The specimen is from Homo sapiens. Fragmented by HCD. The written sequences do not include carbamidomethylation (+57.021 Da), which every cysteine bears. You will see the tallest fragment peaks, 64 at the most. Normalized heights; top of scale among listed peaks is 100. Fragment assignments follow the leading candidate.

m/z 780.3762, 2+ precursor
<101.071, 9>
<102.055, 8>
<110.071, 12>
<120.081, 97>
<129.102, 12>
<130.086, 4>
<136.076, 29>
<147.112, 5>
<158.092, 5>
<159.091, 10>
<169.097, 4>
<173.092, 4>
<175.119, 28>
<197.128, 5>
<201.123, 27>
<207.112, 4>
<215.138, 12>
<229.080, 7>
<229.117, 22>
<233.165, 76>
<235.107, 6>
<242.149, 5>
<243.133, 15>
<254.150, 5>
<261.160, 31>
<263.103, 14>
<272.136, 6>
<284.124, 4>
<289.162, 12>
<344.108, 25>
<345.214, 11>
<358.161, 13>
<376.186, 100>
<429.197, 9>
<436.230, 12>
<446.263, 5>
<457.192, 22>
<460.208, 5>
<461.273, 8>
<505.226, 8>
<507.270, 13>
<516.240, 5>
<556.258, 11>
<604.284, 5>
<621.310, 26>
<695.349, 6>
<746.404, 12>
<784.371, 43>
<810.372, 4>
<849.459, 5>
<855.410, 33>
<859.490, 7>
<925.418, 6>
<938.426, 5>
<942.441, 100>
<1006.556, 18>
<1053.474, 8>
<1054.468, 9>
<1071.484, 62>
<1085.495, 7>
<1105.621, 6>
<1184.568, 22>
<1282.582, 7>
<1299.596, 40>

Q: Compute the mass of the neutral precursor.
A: It comes to 1558.738 Da, via (m/z − 1.00728) × 2.

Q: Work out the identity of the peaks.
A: 175.119 -> y1 +R, 289.162 -> y2 +N, 436.230 -> y3 +F, 507.270 -> y4 +A, 621.310 -> y5 +N, 784.371 -> y6 +Y, 855.410 -> y7 +A, 942.441 -> y8 +S, 1071.484 -> y9 +E, 1184.568 -> y10 +L, 1299.596 -> y11 +D, 261.160 -> b2 +LF, 376.186 -> b3 +D, 158.092 -> y1-NH3, 272.136 -> y2-NH3, 604.284 -> y5-NH3, 925.418 -> y8-NH3, 233.165 -> a2, 201.123 -> internal-DL-CO, 207.112 -> internal-AY-CO, 215.138 -> internal-LE-CO, 229.117 -> internal-DL, 235.107 -> internal-AY, 243.133 -> internal-LE, 263.103 -> internal-FD, 358.161 -> internal-DLE, 505.226 -> internal-FDLE, 102.055 -> Imm-E, 120.081 -> Imm-F, 136.076 -> Imm-Y

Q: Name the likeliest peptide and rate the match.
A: LFDLESAYNAFNR (confident, 99%)

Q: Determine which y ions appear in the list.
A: y1, y2, y3, y4, y5, y6, y7, y8, y9, y10 and y11.

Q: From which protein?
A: Vacuolar protein sorting-associated protein 28 homolog (VPS28, Q9UK41), residues 205 to 217.

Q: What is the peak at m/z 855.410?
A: The peak at m/z 855.410 is y7: the last 7 residues (AYNAFNR), charge 1+.